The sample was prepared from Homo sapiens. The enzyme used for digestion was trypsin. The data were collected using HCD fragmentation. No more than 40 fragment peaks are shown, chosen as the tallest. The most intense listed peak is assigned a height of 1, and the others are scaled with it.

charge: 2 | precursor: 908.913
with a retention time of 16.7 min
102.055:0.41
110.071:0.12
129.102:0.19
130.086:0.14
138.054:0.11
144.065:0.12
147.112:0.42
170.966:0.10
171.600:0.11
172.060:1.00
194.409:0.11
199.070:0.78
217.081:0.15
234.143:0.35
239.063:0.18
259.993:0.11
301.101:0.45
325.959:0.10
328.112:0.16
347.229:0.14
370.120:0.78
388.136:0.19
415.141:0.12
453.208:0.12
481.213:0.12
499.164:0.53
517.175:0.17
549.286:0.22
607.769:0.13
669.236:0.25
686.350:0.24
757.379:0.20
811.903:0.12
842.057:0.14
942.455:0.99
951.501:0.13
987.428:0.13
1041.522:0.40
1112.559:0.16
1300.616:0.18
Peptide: [Acetyl]-EESESTAVGQAHSDISK (99%)
Modified residues: acetylation on the N-terminus | Molecular formula: C73H117N21O33 | Calculated monoisotopic mass: 1815.8123 Da | Backbone bonds with an ion: 13 of 16 | Measured neutral mass: 1815.811 Da
Fragment assignments: {"y1": 147.112, "y2": 234.143, "y3": 347.229, "y5": 549.286, "y6": 686.350, "y7": 757.379, "y9": 942.455, "y10": 1041.522, "y11": 1112.559, "b1": 172.060, "b2": 301.101, "b3": 388.136, "b4": 517.175, "y1-H2O": 129.102, "y1-NH3": 130.086, "b3-H2O": 370.120, "b4-H2O": 499.164, "a1": 144.065, "int ES-H2O": 199.070, "int ES": 217.081, "int HSDI": 453.208, "E immonium": 102.055, "H immonium": 110.071}